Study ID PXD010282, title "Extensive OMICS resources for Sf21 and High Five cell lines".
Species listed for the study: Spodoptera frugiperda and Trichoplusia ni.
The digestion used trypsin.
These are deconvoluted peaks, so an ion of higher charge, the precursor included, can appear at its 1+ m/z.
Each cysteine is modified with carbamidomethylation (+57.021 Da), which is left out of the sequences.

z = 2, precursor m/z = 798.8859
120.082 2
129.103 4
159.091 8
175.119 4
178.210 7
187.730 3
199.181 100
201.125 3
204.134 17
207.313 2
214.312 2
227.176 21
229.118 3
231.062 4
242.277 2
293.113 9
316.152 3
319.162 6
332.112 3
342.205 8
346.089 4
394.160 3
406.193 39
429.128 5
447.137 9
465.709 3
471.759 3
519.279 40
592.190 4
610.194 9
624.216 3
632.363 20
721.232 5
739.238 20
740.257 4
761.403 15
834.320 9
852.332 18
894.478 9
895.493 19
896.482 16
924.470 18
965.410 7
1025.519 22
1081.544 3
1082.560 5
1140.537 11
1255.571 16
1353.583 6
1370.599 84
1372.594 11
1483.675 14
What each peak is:
  204.134 y_2 +GK
  319.162 y_3 +N(+0.98)
  406.193 y_4 +S
  519.279 y_5 +I
  632.363 y_6 +I
  761.403 y_7 +E
  924.470 y_8 +Y
  1025.519 y_9 +T
  1140.537 y_10 +D
  1255.571 y_11 +D
  1370.599 y_12 +D
  1483.675 y_13 +I
  227.176 b_2 +II
  342.205 b_3 +D
  965.410 b_8
  129.103 y_1-H2O
  1353.583 y_12-NH3
  199.181 a_2
  201.125 IS internal
  229.118 ID internal
  231.062 DD internal
  293.113 YE internal
  316.152 ISN(+0.98) internal
  332.112 DDT internal
  346.089 DDD internal
  394.160 TYE internal
  447.137 DDDT internal
Match: IIDDDTYEIISN(+0.98)GK
Confidence in the match: 99%
Mods: deamidation on N12; Molecular formula: C69H109N15O28; Calculated monoisotopic mass: 1595.7566 Da; Bonds covered: 12 of 13; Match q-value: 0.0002; Protein: Flavin-containing monooxygenase (LOC113494838, A0A7E5VLR0)